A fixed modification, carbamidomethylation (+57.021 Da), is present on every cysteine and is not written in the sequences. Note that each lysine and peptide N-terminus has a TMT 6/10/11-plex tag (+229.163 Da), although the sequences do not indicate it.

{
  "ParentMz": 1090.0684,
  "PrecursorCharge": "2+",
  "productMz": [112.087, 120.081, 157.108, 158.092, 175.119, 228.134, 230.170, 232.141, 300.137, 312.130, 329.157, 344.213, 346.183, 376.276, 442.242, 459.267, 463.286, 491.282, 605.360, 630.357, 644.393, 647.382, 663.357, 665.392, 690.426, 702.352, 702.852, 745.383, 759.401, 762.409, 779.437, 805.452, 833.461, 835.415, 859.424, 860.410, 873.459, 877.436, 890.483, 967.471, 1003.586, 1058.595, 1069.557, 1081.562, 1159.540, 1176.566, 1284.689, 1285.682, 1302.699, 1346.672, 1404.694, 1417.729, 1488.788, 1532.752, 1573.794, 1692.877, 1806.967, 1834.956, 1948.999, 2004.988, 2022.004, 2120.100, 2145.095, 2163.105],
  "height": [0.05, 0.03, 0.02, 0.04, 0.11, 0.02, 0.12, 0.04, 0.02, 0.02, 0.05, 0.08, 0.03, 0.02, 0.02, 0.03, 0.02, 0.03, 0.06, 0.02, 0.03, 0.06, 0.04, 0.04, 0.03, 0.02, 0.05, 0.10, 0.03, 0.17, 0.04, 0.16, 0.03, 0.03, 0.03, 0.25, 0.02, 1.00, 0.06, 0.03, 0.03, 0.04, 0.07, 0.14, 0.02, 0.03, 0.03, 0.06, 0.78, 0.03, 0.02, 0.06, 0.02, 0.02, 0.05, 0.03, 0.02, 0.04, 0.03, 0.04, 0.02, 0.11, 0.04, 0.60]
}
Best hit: NFRDDPAMIGGIGFLNGR 0.99
Modified residues: only the fixed ones | Chemical formula: C93[13C]4H152N27[15N]O27S | Calculated mass: 2178.1207 Da | Matched intensity: 69% | From protein: Acetyl-coenzyme A carboxylase carboxyl transferase subunit alpha (accA, Q99TG3) | Residues: 87-104 | Protein's organism: Staphylococcus aureus | Order not fixed by the main ion series: P6-M8
Peak identities: {"imm. R-NH3": 112.087, "imm. F": 120.081, "y1-H2O": 157.108, "y1-NH3": 158.092, "y1": 175.119, "int LN": 228.134, "cleaved tag": 230.170, "y2": 232.141, "int PAM": 300.137, "y3-NH3": 329.157, "b1": 344.213, "y3": 346.183, "y4-NH3": 442.242, "y4": 459.267, "a2": 463.286, "b2": 491.282, "b3-NH3": 630.357, "b3": 647.382, "y6": 663.357, "b11(2+)": 702.352, "b4-NH3": 745.383, "b4": 762.409, "y8": 833.461, "b5-H2O": 859.424, "b5-NH3": 860.410, "y9-NH3": 873.459, "b5": 877.436, "y9": 890.483, "parent-NH3(2+)": 1081.562, "b8-NH3": 1159.540, "b8": 1176.566, "y13-NH3": 1285.682, "y13": 1302.699, "b10": 1346.672, "y14": 1417.729, "y15": 1532.752, "b13": 1573.794}

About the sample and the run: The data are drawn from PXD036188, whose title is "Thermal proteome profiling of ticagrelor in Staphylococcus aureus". The analysed material came from Staphylococcus aureus. Recorded for this sample: tmt mix: ticagrelor doses and temperatures (2D thermal proteome profiling). enzyme=trypsin. Instrument of acquisition: Q Exactive.